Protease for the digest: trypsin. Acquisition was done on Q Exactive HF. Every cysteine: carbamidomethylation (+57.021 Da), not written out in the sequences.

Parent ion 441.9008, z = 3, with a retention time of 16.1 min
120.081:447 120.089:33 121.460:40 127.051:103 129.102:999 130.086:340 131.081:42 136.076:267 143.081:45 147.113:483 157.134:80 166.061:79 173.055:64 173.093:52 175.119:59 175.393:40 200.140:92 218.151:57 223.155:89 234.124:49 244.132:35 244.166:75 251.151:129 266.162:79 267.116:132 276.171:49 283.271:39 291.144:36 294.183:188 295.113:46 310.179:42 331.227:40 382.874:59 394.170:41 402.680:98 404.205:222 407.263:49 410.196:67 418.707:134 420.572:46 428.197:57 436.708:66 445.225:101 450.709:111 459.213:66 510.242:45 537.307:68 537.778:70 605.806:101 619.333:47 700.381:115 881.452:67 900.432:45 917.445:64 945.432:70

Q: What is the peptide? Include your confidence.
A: LHKYM[Oxidation]NNIFK 99%

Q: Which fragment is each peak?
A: 129.102: y1-H2O, 147.113: y1, 120.081: immonium F, 130.086: y1-NH3, 136.076: immonium Y, 404.205: y9+++, 294.183: y2, 251.151: b2, 450.709: b7-NH3++, 605.806: y9++, 223.155: a2, 945.432: y7, 881.452: y7-CH4SO, 459.213: b7++, 917.445: b7, 407.263: y3, 276.171: y2-H2O, 420.572: precursor-CH4SO+++